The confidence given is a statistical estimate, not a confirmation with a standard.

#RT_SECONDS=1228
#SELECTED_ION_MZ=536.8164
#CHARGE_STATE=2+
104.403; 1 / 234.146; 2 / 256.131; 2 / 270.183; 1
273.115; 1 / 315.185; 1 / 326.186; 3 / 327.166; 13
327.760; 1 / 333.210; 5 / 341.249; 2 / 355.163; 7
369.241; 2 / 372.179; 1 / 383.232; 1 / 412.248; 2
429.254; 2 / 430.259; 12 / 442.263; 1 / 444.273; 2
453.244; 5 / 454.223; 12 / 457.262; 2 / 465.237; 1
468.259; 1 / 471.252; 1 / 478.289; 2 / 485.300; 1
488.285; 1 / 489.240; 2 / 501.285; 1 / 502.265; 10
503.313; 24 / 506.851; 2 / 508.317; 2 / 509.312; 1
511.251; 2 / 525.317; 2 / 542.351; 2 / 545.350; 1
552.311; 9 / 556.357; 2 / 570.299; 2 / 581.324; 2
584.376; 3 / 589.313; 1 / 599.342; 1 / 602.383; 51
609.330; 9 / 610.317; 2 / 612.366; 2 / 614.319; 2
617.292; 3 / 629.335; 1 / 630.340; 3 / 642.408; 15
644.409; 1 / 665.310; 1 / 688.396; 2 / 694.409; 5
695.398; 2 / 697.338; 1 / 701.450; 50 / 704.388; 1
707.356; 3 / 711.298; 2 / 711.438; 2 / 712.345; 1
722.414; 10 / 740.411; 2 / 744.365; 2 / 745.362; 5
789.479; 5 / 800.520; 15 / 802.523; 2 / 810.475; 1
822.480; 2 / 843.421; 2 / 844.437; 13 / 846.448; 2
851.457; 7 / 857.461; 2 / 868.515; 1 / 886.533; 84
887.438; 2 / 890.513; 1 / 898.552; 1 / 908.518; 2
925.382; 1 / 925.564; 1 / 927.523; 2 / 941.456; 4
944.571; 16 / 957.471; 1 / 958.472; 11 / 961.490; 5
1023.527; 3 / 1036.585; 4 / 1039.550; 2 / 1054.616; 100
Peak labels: 234.146 [y(2)] | 333.210 [y(3)] | 503.313 [y(5)] | 602.383 [y(6)] | 701.450 [y(7)] | 800.520 [y(8)] | 444.273 [y(9)^2+] | 944.571 [y(10)] | 273.115 [b(3)] | 372.179 [b(4)] | 471.252 [b(5)] | 485.300 [y(5)-H2O] | 584.376 [y(6)-H2O] | 355.163 [b(4)-NH3] | 453.244 [b(5)-H2O] | 454.223 [b(5)-NH3] | 552.311 [b(6)-H2O] | 609.330 [b(7)-H2O] | 610.317 [b(7)-NH3] | 722.414 [b(8)-H2O] | 908.518 [b(10)-H2O]
Likeliest peptide: QGSVVVGIVSK, very strong
Modifications: none
Formula: C47H85N13O15
Calculated mass: 1071.6288 Da
Share of listed intensity explained: 36%
Backbone bonds with an ion: 8 of 10
Source protein: Proteasome subunit alpha type (PDIGIT_LOCUS4016, A0A9W4XSC1)
Organism: Periconia digitata
Measured neutral mass: 1071.618 Da

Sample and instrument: The biological source of the sample is Periconia digitata. Sample details: strain: Y3 (CNCM I-4278); material: mycelium. Protein digestion was performed with trypsin. Instrument = timsTOF Pro.